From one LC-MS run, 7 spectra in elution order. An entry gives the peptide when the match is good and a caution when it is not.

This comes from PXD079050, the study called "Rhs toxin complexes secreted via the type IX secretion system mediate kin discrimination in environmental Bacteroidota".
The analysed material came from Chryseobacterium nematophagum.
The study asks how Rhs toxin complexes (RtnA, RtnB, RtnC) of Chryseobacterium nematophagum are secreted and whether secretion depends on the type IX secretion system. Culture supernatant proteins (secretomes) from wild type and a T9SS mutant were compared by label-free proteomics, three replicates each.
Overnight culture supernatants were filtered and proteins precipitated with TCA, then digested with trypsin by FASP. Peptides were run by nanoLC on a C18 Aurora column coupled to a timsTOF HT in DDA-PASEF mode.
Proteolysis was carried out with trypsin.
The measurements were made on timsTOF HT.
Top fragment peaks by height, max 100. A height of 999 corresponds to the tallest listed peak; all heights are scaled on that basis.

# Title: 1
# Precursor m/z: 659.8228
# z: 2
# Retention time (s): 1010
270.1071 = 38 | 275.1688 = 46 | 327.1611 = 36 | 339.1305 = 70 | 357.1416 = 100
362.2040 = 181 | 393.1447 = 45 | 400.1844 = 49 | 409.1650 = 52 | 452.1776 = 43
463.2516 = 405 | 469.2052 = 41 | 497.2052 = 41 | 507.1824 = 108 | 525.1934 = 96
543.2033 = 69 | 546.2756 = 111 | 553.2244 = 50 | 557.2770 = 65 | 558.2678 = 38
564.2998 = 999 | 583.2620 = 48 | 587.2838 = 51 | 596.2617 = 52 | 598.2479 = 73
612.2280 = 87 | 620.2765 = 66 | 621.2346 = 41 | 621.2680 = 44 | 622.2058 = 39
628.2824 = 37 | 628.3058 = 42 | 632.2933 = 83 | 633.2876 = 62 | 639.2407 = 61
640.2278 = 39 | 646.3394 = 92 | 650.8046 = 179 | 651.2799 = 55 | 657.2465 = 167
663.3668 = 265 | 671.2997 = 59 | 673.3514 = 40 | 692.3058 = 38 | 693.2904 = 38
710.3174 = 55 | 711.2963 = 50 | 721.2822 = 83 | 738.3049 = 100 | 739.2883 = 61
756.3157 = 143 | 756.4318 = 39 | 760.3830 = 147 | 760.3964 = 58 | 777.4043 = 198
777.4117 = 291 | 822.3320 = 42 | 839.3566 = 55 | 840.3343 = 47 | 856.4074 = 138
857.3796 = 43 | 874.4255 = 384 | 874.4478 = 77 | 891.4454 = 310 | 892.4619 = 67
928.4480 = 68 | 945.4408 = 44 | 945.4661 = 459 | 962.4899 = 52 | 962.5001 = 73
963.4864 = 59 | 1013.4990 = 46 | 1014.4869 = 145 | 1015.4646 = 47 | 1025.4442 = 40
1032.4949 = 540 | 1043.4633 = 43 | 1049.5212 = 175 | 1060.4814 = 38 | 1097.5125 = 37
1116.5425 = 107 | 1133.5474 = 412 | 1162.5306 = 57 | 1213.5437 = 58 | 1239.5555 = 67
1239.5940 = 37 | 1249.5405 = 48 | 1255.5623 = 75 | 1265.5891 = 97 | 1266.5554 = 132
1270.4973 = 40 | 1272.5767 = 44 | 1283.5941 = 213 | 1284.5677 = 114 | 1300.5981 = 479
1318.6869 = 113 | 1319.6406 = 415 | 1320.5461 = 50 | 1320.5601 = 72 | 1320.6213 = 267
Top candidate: GET(-18.01)SANNVTTSQK
Probability correct: 0.55
Alternative assignments: GE(-18.01)TSANNVTTSQK (0.30)
Taxon: Chryseobacterium nematophagum
Peak annotations, taking the likeliest candidate: b3 at 270.1071, y2 at 275.1688, b4-H2O at 339.1305, b4 at 357.1416, y3 at 362.2040, y4 at 463.2516, b6-NH3 at 525.1934, y11-NH3++ at 558.2678, y5 at 564.2998, b7-NH3 at 639.2407, y6-NH3 at 646.3394, prec-H2O++ at 650.8046, y6 at 663.3668, b8-NH3 at 738.3049, y7-NH3 at 760.3830, y7 at 777.4117, b9-NH3 at 839.3566, y8-NH3 at 874.4255, y8 at 891.4454, y9-NH3 at 945.4661, y9 at 962.4899, y9 iso1 at 963.4864, y10-NH3 at 1032.4949, y10 at 1049.5212

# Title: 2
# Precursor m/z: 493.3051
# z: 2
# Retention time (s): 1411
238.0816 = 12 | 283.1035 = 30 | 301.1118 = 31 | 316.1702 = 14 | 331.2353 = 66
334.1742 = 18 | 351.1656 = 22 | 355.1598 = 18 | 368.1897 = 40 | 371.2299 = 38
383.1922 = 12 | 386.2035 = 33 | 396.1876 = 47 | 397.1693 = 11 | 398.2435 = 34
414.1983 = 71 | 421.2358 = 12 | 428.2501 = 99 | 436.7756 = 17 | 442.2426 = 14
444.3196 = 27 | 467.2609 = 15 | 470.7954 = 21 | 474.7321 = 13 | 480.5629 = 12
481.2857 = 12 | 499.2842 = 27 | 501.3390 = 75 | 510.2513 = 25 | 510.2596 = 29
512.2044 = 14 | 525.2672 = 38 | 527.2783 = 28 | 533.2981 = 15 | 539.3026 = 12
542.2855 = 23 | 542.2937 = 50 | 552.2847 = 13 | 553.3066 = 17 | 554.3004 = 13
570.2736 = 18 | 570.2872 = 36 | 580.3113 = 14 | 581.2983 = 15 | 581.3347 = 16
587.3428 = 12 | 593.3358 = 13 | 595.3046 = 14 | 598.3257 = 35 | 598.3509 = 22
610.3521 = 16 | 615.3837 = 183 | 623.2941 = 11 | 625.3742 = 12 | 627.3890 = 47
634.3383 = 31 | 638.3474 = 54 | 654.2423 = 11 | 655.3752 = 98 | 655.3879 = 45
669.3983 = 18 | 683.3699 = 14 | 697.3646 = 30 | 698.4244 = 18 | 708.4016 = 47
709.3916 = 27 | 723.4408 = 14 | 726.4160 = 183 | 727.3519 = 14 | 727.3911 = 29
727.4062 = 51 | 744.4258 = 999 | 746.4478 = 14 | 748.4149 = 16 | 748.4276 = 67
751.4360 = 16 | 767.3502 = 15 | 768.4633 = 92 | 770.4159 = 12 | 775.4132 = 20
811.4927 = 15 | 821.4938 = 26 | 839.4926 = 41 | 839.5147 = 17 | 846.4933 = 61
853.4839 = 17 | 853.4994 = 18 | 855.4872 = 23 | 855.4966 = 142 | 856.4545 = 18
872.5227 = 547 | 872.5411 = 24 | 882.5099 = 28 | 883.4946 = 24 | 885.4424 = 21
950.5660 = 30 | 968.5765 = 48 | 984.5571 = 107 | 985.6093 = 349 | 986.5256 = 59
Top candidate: LKENGLLAK
Probability correct: 0.99
Molecular formula: C44H80N12O13 | Monoisotopic mass: 984.5968 Da | Mass error: -1.1 ppm | Share of listed intensity explained: 64% | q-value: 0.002 | Taxon: Chryseobacterium nematophagum | Residues whose order the peaks leave open: none
Peak annotations: y3 at 331.2353, b3 at 371.2299, int NGLL at 398.2435, int ENGL at 414.1983, y8-NH3++ at 428.2501, y4 at 444.3196, b4-H2O at 467.2609, y5 at 501.3390, b5-NH3 at 525.2672, b5 at 542.2937, y6-NH3 at 598.3509, y6 at 615.3837, b6-NH3 at 638.3474, b6 at 655.3752, y7-H2O at 726.4160, y7 at 744.4258, b7-NH3 at 751.4360, b7 at 768.4633, b8-H2O at 821.4938, b8 at 839.4926, y8-NH3 at 855.4966, y8 at 872.5227, prec at 985.6093

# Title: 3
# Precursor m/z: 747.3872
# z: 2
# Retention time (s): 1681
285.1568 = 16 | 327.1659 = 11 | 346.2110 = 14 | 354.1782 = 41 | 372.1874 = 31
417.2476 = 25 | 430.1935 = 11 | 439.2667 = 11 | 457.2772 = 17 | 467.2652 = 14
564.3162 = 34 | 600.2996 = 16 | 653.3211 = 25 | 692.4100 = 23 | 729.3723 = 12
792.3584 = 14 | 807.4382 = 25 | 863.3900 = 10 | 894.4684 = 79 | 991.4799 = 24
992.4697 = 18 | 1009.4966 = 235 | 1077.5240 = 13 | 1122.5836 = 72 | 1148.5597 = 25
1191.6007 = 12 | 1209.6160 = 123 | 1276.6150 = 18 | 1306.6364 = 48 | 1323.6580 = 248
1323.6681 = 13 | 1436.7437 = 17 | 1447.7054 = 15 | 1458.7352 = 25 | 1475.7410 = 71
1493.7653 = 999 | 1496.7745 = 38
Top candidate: GINSIDSDKFAQAK
Probability correct: 0.99
Molecular formula: C64H104N18O23 | Monoisotopic mass: 1492.7522 Da | Mass error: +5.1 ppm | Share of listed intensity explained: 90% | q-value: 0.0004 | Residues whose order the peaks leave open: A13-K14
Peak annotations: b3 at 285.1568, y3 at 346.2110, b4-H2O at 354.1782, b4 at 372.1874, y4 at 417.2476, int NSID at 430.1935, b5-H2O at 467.2652, y5 at 564.3162, b6 at 600.2996, y12-H2O++ at 653.3211, y6 at 692.4100, y7 at 807.4382, y8 at 894.4684, y9-H2O at 991.4799, y9-NH3 at 992.4697, y9 at 1009.4966, b10 at 1077.5240, y10 at 1122.5836, b11 at 1148.5597, y11-H2O at 1191.6007, y11 at 1209.6160, b12 at 1276.6150, y12-NH3 at 1306.6364, y12 at 1323.6580, y13 at 1436.7437, prec at 1493.7653

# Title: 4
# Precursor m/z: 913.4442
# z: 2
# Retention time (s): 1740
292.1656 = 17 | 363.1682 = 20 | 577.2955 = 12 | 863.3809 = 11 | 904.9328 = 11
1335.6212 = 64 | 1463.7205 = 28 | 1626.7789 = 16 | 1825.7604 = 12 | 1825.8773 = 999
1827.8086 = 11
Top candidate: AQYKPVFEGNDSTQNK
Probability correct: 0.90
Molecular formula: C79H120N22O28 | Monoisotopic mass: 1824.8642 Da | Mass error: +5.3 ppm | Share of listed intensity explained: 97% | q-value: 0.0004 | Residues whose order the peaks leave open: A1-Q2, P5-E8, G9-D11, S12-K16
Peak annotations: b3 at 363.1682, y5 at 577.2955, y8 at 863.3809, prec-NH3++ at 904.9328, y12 at 1335.6212, y13 at 1463.7205, y14 at 1626.7789, prec at 1825.8773

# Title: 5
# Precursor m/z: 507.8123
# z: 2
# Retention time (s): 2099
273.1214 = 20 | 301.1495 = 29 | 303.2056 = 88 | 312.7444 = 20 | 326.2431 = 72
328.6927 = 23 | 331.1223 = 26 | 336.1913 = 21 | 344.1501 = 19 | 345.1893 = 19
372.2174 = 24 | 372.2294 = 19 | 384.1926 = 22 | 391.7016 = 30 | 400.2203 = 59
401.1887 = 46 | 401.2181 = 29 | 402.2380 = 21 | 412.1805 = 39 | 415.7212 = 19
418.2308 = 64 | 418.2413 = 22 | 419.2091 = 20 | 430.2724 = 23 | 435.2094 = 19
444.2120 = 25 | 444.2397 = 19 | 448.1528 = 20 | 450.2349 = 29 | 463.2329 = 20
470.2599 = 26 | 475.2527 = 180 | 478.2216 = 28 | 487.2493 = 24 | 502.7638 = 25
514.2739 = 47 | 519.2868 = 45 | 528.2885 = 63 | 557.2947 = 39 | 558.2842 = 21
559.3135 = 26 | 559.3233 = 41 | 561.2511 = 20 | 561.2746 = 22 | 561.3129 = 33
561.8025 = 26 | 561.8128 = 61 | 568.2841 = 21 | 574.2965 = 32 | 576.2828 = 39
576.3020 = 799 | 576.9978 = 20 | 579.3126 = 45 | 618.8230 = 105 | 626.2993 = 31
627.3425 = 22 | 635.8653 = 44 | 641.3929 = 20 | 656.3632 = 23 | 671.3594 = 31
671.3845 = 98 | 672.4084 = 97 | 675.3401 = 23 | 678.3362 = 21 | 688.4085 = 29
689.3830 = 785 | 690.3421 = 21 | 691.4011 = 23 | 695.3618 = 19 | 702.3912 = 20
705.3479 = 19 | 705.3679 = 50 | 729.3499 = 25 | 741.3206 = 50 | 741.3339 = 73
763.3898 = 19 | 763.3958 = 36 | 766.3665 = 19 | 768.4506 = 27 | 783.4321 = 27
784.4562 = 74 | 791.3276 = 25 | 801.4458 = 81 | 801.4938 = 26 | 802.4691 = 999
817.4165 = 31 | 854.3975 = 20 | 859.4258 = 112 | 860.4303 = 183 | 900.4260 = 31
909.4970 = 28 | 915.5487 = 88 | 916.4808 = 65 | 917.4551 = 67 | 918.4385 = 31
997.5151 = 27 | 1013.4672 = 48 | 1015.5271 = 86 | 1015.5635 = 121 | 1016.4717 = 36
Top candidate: VIIITGN(+0.98)GVK
Probability correct: 0.98
Molecular formula: C46H83N11O14 | Monoisotopic mass: 1013.6121 Da | Mass error: -2.0 ppm | Share of listed intensity explained: 52% | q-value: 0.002 | Taxon: Chryseobacterium nematophagum | Residues whose order the peaks leave open: G8-K10
Peak annotations: y3 at 303.2056, b3 at 326.2431, y7-H2O++ at 336.1913, y7++ at 345.1893, y4-H2O at 400.2203, y4 at 418.2308, y5 at 475.2527, y6-H2O at 558.2842, y6 at 576.3020, y7-H2O at 671.3845, y7 at 689.3830, y8-H2O at 784.4562, y8 at 802.4691, y9 at 915.5487

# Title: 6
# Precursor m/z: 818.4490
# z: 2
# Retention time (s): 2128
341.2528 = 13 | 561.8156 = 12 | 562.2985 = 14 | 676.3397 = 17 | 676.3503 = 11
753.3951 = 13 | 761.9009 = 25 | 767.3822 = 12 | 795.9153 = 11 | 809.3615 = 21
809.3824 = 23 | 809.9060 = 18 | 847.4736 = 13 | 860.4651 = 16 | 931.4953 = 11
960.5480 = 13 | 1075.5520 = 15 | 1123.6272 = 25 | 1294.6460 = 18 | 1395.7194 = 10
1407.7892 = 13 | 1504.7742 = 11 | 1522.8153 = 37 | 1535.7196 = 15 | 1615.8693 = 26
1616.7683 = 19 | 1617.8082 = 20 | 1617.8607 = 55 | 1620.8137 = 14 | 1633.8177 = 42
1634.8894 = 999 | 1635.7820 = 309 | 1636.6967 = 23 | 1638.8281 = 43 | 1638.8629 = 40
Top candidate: IKVGYNTAINGPFNK
Probability correct: 0.90
Molecular formula: C75H118N20O21 | Monoisotopic mass: 1634.8780 Da | Mass error: +3.3 ppm | Share of listed intensity explained: 9% | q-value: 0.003 | Residues whose order the peaks leave open: K2-V3, G4-Y5, N6-T7, G11-K15
Peak annotations: b3 at 341.2528, y5 at 562.2985, y6 at 676.3397, y14-NH3++ at 753.3951, y14++ at 761.9009, b8 at 847.4736, y8 at 860.4651, b9 at 960.5480, y10 at 1075.5520, y14-H2O at 1504.7742, y14 at 1522.8153

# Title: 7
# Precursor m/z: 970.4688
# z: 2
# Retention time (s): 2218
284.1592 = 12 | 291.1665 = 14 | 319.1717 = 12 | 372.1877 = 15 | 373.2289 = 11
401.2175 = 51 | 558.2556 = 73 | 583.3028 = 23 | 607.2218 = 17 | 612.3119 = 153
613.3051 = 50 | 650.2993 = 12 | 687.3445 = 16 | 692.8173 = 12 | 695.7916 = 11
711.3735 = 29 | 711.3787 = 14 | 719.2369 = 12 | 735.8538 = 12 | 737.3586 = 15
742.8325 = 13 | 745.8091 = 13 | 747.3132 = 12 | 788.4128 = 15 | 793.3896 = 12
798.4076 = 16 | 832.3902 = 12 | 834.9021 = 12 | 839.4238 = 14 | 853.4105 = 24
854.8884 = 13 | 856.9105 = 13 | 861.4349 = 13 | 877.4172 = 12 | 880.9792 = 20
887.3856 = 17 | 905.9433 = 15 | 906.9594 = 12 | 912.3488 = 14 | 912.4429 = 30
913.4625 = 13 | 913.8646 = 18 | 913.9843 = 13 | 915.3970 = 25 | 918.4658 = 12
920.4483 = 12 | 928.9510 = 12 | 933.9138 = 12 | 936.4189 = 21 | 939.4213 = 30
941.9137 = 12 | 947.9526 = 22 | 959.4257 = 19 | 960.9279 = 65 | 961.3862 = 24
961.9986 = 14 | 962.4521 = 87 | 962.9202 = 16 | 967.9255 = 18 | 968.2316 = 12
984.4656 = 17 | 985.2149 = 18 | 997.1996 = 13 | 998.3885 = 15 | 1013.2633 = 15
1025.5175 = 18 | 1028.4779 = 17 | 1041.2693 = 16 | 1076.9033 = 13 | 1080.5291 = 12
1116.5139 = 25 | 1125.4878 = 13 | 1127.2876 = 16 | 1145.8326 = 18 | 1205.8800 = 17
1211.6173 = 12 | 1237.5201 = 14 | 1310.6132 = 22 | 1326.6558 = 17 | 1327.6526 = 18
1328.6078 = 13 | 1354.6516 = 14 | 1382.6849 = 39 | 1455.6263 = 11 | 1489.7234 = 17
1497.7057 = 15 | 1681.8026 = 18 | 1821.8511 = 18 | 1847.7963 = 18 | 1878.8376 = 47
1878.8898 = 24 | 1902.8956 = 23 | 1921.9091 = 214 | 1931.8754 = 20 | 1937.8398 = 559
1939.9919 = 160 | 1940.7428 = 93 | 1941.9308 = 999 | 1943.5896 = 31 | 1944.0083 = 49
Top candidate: EKNAN(+0.98)GNWLNSVPNPER
Probability correct: 0.90
Molecular formula: C82H126N26O29 | Monoisotopic mass: 1938.9184 Da | Mass error: +2.4 ppm | Share of listed intensity explained: 13% | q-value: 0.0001 | Taxon: Chryseobacterium nematophagum | Residues whose order the peaks leave open: K2-N3, G6-N7, P13-N14, P15-R17
Peak annotations: b3 at 372.1877, y3 at 401.2175, b5 at 558.2556, y5 at 612.3119, y6 at 711.3787, y7 at 798.4076, y16++ at 905.9433, y8 at 912.4429, b8 at 915.3970, b9 at 1028.4779, b10-NH3 at 1125.4878, y10 at 1211.6173, b12-H2O at 1310.6132, b12 at 1328.6078, y12 at 1382.6849, y13 at 1497.7057